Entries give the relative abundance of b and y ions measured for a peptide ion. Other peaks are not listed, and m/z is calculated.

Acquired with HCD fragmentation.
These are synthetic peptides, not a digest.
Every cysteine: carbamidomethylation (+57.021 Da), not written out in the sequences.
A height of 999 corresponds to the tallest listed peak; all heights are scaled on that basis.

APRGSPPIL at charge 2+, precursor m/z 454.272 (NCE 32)
132.102	150	y1
169.097	20	b2
235.130	10	b5++
283.656	999	b6++
325.198	10	b3
332.182	609	b7++
342.239	20	y3
388.724	20	b8++
439.292	30	y4
469.252	240	b5
566.305	120	b6
663.357	10	b7
776.441	180	b8

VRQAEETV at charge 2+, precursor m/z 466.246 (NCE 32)
118.086	370	y1
219.134	390	y2
228.140	10	b4++
256.177	70	b2
292.661	60	b5++
348.177	20	y3
357.182	30	b6++
384.235	70	b3
407.706	30	b7++
455.272	220	b4
584.315	639	b5
713.358	999	b6
814.405	330	b7
832.416	30	y7

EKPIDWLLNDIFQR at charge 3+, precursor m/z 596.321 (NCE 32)
175.119	230	y1
258.145	70	b2
303.178	120	y2
450.246	709	y3
453.246	30	y7++
468.282	20	b4
563.330	450	y4
583.309	80	b5
678.357	370	y5
765.409	30	y12++
769.388	230	b6
792.400	999	y6
882.472	190	b7
905.484	490	y7
995.556	40	b8
1018.568	50	y8
1224.626	30	b10
1319.674	20	y10

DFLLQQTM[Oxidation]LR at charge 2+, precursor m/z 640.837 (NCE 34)
175.119	445	y1
263.103	999	b2
288.203	106	y2
376.187	334	b3
396.705	31	y6++
435.238	52	y3
536.286	179	y4
664.345	339	y5
745.388	71	b6
792.403	483	y6
905.487	325	y7
1018.571	81	y8

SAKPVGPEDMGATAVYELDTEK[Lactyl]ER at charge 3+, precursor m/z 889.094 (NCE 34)
159.076	80	b2
175.119	917	y1
242.150	145	b5++
287.171	90	b3
304.162	270	y2
483.293	98	b5
504.278	226	y3
633.320	133	y4
734.368	822	y5
849.395	868	y6
962.479	750	y7
1091.521	703	y8
1141.528	106	y20++
1254.585	999	y9
1353.653	314	y10

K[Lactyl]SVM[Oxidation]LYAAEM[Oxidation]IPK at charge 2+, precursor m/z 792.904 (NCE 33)
147.113	148	y1
244.166	999	y2
288.155	363	b2
357.250	109	y3
387.224	556	b3
441.225	23	b7++
504.285	139	y4
534.259	257	b4
633.328	107	y5
647.343	66	b5
704.365	203	y6
775.402	447	y7
810.407	41	b6
881.444	44	b7
938.465	460	y8
1051.549	321	y9
1081.523	22	b9
1198.585	163	y10
1297.653	66	y11
1341.643	42	b11
1384.685	52	y12